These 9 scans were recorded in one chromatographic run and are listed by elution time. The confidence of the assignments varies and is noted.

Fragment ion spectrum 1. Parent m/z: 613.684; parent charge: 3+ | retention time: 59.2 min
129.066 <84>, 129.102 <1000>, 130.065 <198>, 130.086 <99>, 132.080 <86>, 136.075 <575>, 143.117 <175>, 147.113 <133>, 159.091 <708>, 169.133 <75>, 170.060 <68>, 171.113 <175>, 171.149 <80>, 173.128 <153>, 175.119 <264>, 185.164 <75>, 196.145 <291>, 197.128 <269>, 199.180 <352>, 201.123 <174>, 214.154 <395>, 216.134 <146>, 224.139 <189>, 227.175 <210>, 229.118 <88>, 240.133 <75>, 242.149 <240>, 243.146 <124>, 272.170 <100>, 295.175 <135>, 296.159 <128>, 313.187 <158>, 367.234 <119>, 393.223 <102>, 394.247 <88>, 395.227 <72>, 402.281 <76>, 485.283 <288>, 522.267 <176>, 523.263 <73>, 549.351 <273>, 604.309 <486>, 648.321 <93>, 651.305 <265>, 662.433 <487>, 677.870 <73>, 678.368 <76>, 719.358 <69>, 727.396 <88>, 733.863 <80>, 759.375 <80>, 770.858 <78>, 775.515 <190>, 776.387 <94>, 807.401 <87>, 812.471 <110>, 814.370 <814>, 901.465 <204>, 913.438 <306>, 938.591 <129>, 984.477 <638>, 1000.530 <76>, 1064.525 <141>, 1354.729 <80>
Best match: SKGIVSEEAYILFVRK
Confidence in the match: 0.99
Alternatives: none
Annotated peaks:
ion	m/z
y1 +K	147.113
y3 +VR	402.281
y4 +F	549.351
y5 +L	662.433
y6 +I	775.515
y7 +Y	938.591
y11	1354.729
y11^2+	677.870
y12^2+ +V	727.396
b2 +SK	216.134
b9	901.465
b10 +Y	1064.525
y1-H2O	129.102
y1-NH3	130.086
imm(Y)	136.075
y11^2+ isotope	678.368

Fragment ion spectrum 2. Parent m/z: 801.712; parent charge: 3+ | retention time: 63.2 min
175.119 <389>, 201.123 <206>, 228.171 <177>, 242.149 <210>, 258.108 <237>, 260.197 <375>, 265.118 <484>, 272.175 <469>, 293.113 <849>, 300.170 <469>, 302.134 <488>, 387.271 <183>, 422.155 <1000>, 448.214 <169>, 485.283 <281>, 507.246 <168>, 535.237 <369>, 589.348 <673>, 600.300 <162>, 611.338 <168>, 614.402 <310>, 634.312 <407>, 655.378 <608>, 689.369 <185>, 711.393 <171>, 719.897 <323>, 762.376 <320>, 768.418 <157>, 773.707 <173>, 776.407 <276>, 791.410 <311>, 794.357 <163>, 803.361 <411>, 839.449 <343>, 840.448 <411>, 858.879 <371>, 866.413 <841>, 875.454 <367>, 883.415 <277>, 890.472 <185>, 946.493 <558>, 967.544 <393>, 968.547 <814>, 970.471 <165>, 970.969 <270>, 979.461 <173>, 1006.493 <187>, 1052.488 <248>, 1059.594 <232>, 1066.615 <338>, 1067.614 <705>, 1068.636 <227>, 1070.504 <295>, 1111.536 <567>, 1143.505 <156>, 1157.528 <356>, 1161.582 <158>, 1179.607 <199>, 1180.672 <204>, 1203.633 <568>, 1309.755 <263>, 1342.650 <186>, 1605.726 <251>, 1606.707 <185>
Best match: IWEQIQPDLHTNDECVATYK
Confidence in the match: 0.60
Alternatives: none
Annotated peaks:
ion	m/z
y10	1143.505
y14	1605.726
y14^2+	803.361
y18^2+	1052.488
b2 +IW	300.170
y14-H2O^2+	794.357
y15-NH3^2+	858.879
y17-NH3^2+	979.461
a2	272.175
Another precursor seems to contribute: YEEIVKEVSTYIK [z=2] - y2 260.197, b2 293.113, b3 422.155, b4 535.237, y5 611.338, b5 634.312, y7 839.449, y8 967.544, y9 1066.615

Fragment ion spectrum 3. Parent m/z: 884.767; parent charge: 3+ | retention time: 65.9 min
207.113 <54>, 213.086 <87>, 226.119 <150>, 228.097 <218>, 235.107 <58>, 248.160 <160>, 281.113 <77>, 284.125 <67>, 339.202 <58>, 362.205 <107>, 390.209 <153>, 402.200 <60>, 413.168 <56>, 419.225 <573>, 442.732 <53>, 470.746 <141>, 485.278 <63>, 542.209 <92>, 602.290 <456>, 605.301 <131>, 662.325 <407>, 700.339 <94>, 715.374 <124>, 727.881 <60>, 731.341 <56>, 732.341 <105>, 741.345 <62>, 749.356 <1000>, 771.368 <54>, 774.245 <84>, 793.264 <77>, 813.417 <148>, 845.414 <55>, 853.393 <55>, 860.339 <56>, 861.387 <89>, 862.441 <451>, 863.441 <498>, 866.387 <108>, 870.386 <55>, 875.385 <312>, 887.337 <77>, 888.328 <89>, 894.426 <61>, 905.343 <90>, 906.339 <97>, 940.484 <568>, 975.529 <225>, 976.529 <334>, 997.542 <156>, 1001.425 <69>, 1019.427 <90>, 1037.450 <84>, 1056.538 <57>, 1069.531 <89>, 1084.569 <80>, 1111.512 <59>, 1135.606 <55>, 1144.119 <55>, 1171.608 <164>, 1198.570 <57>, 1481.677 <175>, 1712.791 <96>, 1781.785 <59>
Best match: SGRNDGLLALSSPDAEEPQLPDGTGR
Confidence in the match: 0.90
Alternatives: none
Annotated peaks:
ion	m/z
y4	390.209
y6 +PD	602.290
y7 +L	715.374
y9 +PQ	940.484
y9^2+	470.746
y10 +E	1069.531
y11 +E	1198.570
y14 +PDA	1481.677
y14^2+	741.345
b7	700.339
b8 +L	813.417
b9^2+ +A	442.732
b10 +L	997.542
b11 +S	1084.569
b12 +S	1171.608
b17	1712.791
y14-H2O^2+	732.341
int. PDA	284.125
int. PQL	339.202
int. PDAE	413.168
int. PDAEE	542.209

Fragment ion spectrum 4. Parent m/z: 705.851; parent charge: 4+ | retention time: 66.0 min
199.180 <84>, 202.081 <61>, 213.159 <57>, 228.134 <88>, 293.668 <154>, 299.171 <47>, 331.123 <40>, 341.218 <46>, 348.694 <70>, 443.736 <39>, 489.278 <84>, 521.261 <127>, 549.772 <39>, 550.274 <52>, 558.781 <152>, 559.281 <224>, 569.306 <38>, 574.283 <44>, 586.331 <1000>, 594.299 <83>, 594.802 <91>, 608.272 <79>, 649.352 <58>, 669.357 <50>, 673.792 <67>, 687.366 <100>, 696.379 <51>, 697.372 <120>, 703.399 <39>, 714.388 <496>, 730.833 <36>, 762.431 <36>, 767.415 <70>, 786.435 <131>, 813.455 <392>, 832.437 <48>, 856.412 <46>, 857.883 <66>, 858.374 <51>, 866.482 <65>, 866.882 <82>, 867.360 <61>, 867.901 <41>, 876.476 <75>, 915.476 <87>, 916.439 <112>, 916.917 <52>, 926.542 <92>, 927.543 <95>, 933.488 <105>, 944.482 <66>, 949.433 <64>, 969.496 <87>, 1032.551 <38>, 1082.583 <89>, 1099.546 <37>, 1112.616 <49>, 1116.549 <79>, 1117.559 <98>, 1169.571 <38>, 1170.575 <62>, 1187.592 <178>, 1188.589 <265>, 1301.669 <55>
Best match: TREGNDLYHEMIESGVINLKDATSK
Confidence in the match: 0.90
Alternatives: none
Annotated peaks:
ion	m/z
y5	521.261
y6 +K	649.352
y7 +L	762.431
y8 +N	876.476
b8	949.433
b10^2+ +HE	608.272
b11^2+ +M	673.792
b15^2+	866.882
b15-H2O^2+	857.883
b15-NH3^2+	858.374

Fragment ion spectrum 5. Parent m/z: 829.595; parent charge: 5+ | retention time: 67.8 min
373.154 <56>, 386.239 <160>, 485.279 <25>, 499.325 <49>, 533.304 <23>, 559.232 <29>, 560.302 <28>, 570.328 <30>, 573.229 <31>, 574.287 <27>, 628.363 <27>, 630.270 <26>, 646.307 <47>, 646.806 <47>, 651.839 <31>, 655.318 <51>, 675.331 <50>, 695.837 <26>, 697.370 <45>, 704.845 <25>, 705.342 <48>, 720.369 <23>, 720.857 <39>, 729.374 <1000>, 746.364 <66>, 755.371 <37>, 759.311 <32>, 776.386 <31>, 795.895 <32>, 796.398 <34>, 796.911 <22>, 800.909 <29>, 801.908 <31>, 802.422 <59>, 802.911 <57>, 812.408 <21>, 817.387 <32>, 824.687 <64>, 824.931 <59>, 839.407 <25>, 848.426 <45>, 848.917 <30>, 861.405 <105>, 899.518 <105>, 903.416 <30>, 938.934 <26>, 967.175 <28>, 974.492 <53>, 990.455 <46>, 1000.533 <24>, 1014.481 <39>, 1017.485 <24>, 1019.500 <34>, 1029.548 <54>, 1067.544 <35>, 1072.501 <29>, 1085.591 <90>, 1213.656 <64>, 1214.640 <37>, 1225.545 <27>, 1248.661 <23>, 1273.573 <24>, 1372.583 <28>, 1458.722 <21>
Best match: TNHIGHTGYLNTVTVSPDGSLCASGGKDGQAMLWDLNEGK
Confidence in the match: 0.90
Alternatives: none
Annotated peaks:
ion	m/z
y5	560.302
y6 +D	675.331
y7 +W	861.405
y8 +L	974.492
y17^2+	903.416
y18^2+ +A	938.934
y19^2+ +C	990.455
y30^3+	1017.485
b12^2+	655.318
b13^2+ +V	704.845
b14^2+ +T	755.371
b16^2+ +VS	848.426
b12-H2O^2+	646.307
b12-NH3^2+	646.806
b13-H2O^2+	695.837
b14-H2O^2+	746.364
b15-H2O^2+	795.895
b15-NH3^2+	796.398
b16-H2O^2+	839.407
int. PDGSLC	573.229

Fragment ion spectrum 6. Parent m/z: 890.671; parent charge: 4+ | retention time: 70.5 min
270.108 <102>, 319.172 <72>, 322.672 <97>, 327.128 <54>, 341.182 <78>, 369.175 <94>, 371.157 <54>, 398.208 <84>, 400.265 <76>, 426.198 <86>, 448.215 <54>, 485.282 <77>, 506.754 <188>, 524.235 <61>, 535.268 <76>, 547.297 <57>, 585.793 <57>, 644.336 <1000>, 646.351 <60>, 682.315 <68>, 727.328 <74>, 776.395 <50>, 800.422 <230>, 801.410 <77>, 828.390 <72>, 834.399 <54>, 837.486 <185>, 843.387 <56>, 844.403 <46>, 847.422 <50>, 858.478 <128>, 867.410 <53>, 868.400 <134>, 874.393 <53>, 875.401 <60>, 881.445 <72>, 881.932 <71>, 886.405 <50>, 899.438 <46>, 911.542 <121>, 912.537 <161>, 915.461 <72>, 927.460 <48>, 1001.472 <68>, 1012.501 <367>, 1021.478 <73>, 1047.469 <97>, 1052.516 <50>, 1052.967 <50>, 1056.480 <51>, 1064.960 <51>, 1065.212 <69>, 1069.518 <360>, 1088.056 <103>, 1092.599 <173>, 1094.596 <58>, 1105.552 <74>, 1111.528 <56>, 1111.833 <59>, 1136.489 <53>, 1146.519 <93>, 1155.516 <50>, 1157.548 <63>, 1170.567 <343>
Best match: SVGDGETVEFDVVEGEKGAEAANVTGPDGVPVEGSR
Confidence in the match: 0.90
Alternatives: none
Annotated peaks:
ion	m/z
y3 +GSR	319.172
y4 +E	448.215
y6 +PV	644.336
y6^2+	322.672
y8 +GV	800.422
y9 +D	915.461
y10 +P	1012.501
y10^2+	506.754
y11 +G	1069.518
y11^2+	535.268
y12 +T	1170.567
y12^2+	585.793
b9	874.393
b11 +FD	1136.489
y11-NH3	1052.516
b8-H2O	727.328
p-NH3^4+	886.405
int. GPD	270.108
int. GPDG	327.128
int. PDGV	369.175
int. TGPD	371.157

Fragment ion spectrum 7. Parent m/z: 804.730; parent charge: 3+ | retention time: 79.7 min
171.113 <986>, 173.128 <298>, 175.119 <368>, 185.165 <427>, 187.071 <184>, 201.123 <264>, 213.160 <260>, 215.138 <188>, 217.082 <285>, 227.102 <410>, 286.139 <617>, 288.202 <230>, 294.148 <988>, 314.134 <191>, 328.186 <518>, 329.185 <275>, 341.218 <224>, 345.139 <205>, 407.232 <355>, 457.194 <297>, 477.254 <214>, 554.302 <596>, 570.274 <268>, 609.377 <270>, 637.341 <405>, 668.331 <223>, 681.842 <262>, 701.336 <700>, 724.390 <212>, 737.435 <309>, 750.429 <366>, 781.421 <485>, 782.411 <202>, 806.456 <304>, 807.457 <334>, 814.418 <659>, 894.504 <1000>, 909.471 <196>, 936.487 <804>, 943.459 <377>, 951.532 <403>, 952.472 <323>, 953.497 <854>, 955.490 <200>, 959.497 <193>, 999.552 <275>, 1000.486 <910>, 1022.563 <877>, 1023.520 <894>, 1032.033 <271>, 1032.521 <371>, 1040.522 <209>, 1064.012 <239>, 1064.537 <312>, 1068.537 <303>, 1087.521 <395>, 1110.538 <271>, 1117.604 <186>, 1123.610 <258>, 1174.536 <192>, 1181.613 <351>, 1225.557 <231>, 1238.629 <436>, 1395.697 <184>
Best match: GLDPERIIGATDSSGELM[+15.9949]FLM[+15.9949]K
Confidence in the match: 0.99
Alternatives: none
Annotated peaks:
ion	m/z
y2 +M[+15.9949]K	294.148
y3 +L	407.232
y4 +F	554.302
y5 +M[+15.9949]	701.336
y6 +L	814.418
y7 +E	943.459
y8 +G	1000.486
y9 +S	1087.521
y10 +S	1174.536
y19^2+	1064.012
b2 +GL	171.113
b3 +D	286.139
b6 +PER	668.331
b7 +I	781.421
b8 +I	894.504
b9 +G	951.532
b10 +A	1022.563
b11 +T	1123.610
b12 +D	1238.629
y5-CH4SO	637.341
y8-CH4SO	936.487
y9-CH4SO	1023.520
y19-CH4SO^2+	1032.033
int. GE	187.071
int. TD	217.082
int. PE	227.102
int. GATD	345.139

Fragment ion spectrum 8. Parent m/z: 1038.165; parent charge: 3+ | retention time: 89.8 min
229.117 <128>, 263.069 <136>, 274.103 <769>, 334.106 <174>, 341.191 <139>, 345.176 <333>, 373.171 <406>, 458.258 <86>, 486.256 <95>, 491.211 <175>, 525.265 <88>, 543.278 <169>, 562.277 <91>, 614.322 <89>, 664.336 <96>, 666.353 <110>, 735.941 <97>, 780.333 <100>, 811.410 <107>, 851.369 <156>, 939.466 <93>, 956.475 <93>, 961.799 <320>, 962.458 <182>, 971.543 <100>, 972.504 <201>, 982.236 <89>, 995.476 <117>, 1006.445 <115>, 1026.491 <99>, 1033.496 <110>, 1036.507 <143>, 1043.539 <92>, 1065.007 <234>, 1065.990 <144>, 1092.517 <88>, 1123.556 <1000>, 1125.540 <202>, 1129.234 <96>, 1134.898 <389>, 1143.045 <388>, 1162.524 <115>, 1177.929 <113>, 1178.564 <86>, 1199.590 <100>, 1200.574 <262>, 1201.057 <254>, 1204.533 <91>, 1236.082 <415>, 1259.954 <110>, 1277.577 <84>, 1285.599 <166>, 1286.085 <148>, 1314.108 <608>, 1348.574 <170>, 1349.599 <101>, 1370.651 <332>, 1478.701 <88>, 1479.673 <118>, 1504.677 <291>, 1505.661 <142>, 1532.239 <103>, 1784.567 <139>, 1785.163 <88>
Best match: SADVLGVADGVGGWRDYGVDPSQFSGTLMR
Confidence in the match: 0.90
Alternatives: none
Annotated peaks:
ion	m/z
y6	664.336
y7 +F	811.410
y8 +Q	939.466
y9 +S	1026.491
y10 +P	1123.556
y10^2+	562.277
y18^2+	1036.507
y19^2+ +G	1065.007
y21^2+ +GV	1143.045
y22^2+ +D	1200.574
y23^2+ +A	1236.082
y24^2+ +V	1285.599
y25^2+ +G	1314.108
y26^2+ +L	1370.651
b3 +SAD	274.103
b4 +V	373.171
b5 +L	486.256
b6 +G	543.278
b20^2+	995.476
b6-H2O	525.265
a4	345.176
a5	458.258

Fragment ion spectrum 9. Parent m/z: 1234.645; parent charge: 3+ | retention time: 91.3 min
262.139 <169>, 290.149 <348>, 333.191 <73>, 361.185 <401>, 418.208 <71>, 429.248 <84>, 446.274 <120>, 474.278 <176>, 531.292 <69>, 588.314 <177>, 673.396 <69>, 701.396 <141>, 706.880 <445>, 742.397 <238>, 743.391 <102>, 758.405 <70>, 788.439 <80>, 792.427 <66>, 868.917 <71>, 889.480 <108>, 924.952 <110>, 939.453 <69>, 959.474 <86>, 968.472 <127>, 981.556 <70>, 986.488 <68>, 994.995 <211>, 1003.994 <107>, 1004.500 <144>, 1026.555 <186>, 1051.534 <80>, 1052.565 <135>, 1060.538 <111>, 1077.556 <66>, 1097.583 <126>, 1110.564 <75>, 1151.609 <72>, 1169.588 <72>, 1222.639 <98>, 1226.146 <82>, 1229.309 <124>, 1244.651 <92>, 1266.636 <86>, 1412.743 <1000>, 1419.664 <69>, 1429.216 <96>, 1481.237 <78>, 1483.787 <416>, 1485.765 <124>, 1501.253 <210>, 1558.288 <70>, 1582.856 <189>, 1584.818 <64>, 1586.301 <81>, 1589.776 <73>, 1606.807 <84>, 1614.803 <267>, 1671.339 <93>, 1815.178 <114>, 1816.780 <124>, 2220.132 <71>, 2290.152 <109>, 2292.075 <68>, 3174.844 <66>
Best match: AAFALGGLGSGFASNREELSALVAPAFAHTSQVLVDK
Confidence in the match: 0.99
Alternatives: none
Annotated peaks:
ion	m/z
y2 +DK	262.139
y7	788.439
y8 +T	889.480
y9 +H	1026.555
y10 +A	1097.583
y11 +F	1244.651
y13 +PA	1412.743
y13^2+	706.880
y14 +A	1483.787
y14^2+	742.397
y15 +V	1582.856
y27^2+	1429.216
y31^2+	1586.301
b3 +AAF	290.149
b4 +A	361.185
b5 +L	474.278
b6 +G	531.292
b7 +G	588.314
b8 +L	701.396
b9 +G	758.405
b17	1606.807
b19^2+ +EL	924.952
b20^2+ +S	968.472
b21^2+ +A	1003.994
b22^2+ +L	1060.538
b24 +VA	2290.152
b31^2+	1501.253
b33^2+ +QV	1614.803
b34^2+ +L	1671.339
b17-NH3	1589.776
b20-H2O^2+	959.474
b21-H2O^2+	994.995
b22-H2O^2+	1051.534
a4	333.191
a5	446.274
a8	673.396
b21^2+ isotope	1004.500

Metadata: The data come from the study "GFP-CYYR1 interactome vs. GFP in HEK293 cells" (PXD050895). The origin of the sample is Homo sapiens. The study asks which proteins interact with the previously uncharacterised protein CYYR1. HEK293 cells were transfected with GFP-CYYR1 or GFP alone, and lysates were purified on GFP-Trap resin and compared by label-free quantitative proteomics, with five biological replicates per condition. Experimental condition: strain: HEK293; material: cell lysate; extract: GFP-Trap affinity pull-down. Protease used: trypsin. Measured on Q Exactive HF-X (HCD).